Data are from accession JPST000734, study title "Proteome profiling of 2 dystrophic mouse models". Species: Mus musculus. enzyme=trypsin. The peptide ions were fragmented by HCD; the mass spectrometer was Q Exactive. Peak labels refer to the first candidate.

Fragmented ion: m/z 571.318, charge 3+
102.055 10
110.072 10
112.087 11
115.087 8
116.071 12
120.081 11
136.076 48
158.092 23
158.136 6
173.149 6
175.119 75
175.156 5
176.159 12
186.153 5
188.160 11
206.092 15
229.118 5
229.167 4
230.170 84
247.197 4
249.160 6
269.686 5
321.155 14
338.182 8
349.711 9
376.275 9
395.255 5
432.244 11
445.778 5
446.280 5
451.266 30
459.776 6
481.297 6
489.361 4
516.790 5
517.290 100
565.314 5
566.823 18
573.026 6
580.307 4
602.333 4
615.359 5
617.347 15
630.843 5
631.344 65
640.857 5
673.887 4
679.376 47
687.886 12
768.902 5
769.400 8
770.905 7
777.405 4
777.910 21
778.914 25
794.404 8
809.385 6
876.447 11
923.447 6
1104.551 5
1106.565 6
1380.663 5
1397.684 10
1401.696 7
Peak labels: 517.29 b4++ | 230.17 cleaved tag | 175.12 y1 | 631.34 b6++ | 136.08 imm(Y) | 679.38 y5 | 451.27 y3 | 158.09 y1-NH3 | 566.82 b5++ | 321.16 y2-NH3 | 687.89 b7++ | 112.09 imm(R-NH3) | 432.24 b1 | 102.06 imm(E) | 794.40 y6 | 338.18 y2 | 923.45 y7 | 459.78 b3++ | 229.12 internal-VE | 640.86 y8++ | 395.26 b2++ | 565.31 parent-H2O+++ | 580.31 y4 | 602.33 internal-K(tmt)ED
Interpretation: (tmt)-W(ox)K(tmt)EDVELYR (0.90)
Molecular formula: C73[13C]8H124N16[15N]2O22 | Intensity explained: 66% | Bond coverage: 8 of 8 | Protein match: Apolipoprotein A-I (Apoa1, Q00623) | Location: 131-139 | Organism: Mus musculus | Measured neutral mass: 1710.932 Da